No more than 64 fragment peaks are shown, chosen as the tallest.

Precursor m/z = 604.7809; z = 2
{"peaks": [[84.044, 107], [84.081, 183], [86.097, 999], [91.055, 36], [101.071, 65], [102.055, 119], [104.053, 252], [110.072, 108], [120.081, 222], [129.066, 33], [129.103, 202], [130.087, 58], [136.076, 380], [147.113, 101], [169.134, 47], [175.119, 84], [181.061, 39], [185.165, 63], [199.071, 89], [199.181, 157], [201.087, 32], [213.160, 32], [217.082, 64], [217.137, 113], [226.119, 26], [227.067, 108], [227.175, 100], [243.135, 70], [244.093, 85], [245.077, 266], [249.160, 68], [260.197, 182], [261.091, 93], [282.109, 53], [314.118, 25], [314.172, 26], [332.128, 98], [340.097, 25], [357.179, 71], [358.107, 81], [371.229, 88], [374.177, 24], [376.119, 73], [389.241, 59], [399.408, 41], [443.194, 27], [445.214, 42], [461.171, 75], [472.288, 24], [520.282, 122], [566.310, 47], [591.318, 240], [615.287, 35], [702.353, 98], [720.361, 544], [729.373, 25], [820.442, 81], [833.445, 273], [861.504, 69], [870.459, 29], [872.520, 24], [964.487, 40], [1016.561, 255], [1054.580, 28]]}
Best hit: EDMIEAMELK
Conf.: 99%
Close rivals: none
Elemental formula: C50H85N11O19S2
Calculated mass: 1207.5465 Da
Mass error: +0.6 ppm
Share of listed intensity explained: 65%
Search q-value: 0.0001
Protein match: Putative actin-depolymerizing factor (G4VGX1)
Position in protein: 54-63
Protein's organism: Schistosoma mansoni
Peak annotations: 84.044 -> immonium E-H2O, 84.081 -> immonium K-NH3, 86.097 -> immonium L/I, 102.055 -> a1, 104.053 -> immonium M, 129.103 -> y1-H2O, 130.087 -> y1-NH3, 147.113 -> y1, 201.087 -> EA internal, 217.082 -> a2, 227.067 -> b2-H2O, 243.135 -> IE internal, 245.077 -> b2, 260.197 -> y2, 261.091 -> ME internal, 314.118 -> EAM-H2O internal, 314.172 -> IEA internal, 332.128 -> EAM internal, 358.107 -> b3-H2O, 371.229 -> y3-H2O, 374.177 -> MIE internal, 376.119 -> b3, 389.241 -> y3, 445.214 -> MIEA internal, 461.171 -> EAME internal, 520.282 -> y4, 591.318 -> y5, 702.353 -> y6-H2O, 720.361 -> y6, 833.445 -> y7, 964.487 -> y8

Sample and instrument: Sample species: Schistosoma mansoni. enzyme=trypsin.